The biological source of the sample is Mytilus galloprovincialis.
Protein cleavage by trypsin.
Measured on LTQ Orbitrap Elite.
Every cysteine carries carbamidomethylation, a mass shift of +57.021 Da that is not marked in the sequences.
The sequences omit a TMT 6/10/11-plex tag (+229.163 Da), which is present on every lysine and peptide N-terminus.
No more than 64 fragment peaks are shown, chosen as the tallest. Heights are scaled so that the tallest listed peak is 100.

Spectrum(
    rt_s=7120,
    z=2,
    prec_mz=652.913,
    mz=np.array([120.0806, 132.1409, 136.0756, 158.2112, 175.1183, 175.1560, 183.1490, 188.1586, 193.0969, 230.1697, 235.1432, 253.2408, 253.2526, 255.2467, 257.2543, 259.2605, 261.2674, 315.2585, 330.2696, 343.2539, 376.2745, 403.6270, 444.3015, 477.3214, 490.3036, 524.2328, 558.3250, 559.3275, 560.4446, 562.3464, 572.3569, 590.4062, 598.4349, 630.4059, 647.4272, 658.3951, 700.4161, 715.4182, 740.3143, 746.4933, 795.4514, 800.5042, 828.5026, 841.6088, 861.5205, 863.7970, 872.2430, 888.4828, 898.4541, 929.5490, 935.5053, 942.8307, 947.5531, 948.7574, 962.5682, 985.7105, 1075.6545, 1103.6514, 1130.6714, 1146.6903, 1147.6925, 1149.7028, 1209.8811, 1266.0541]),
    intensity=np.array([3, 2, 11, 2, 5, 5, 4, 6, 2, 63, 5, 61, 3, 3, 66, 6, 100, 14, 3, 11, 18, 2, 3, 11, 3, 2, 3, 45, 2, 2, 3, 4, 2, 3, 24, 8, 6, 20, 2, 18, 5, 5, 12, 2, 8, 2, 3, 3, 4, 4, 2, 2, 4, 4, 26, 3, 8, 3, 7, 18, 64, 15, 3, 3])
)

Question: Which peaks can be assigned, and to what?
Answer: tag ion at 230.1697, a1 at 315.2585, b1 at 343.2539, y1 at 376.2745, b2 at 444.3015, y2 at 477.3214, b3 at 559.3275, y3 at 590.4062, y4-NH3 at 630.4059, y4 at 647.4272, b4 at 658.3951, b5 at 715.4182, y5 at 746.4933, a6 at 800.5042, b6 at 828.5026, y6 at 861.5205, b7 at 929.5490, y7 at 962.5682

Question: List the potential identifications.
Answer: LTDVGLTK, probability 0.99

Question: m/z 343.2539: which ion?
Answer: m/z 343.2539 is assigned as b1, that is, the first residue (L), charge 1+.